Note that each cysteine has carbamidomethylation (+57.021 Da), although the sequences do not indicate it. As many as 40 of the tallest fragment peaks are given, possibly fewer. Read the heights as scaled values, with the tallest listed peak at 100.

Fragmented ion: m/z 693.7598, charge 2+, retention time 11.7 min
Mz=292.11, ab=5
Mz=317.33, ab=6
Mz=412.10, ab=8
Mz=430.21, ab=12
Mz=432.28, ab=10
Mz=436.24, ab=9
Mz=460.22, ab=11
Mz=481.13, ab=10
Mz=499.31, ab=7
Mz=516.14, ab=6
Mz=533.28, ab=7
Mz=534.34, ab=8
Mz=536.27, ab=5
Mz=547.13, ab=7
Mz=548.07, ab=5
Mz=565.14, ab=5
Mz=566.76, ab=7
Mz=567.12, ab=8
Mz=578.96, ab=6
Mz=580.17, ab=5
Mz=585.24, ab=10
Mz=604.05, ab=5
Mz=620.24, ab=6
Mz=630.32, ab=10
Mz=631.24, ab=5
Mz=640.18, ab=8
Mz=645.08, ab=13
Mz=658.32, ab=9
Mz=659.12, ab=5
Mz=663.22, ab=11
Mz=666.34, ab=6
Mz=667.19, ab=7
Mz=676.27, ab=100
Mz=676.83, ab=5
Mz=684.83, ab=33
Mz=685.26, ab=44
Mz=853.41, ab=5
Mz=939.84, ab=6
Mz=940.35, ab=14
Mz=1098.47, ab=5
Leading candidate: QCGTSCCTDAAR [very high]
Formula: C49H83N19O22S3
Precursor mass error: -5.2 ppm
Backbone bonds with an ion: 6 of 11
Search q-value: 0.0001
Protein: BIG2 domain-containing protein (AB1Y20_000466, A0AB34K5W1)
Taxon: Prymnesium parvum
Residues the ladder does not order: Q1-C2, G3-T4, A10-R12
Interpreted peaks:
317.33,y3+ +AAR
432.28,y4+ +D
533.28,y5+ +T
853.41,y7+ +CC
940.35,y8+ +S
1098.47,y10+ +GT
534.34,b5+
430.21,b4-NH3+
666.34,a6+
676.27,b6-H2O+ or y6-NH3+
684.83,precursor-H2O++

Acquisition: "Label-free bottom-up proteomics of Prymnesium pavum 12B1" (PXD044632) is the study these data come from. The sample was sourced from Prymnesium parvum. Sample conditions: strain: 12B1; material: lyophilized cell pellet; extract: tryptic peptides (urea/SDS lysate). Enzymatic digestion was performed using trypsin. Recorded with CID fragmentation (instrument: Orbitrap Fusion). Fragment tolerance: 0.5 m/z.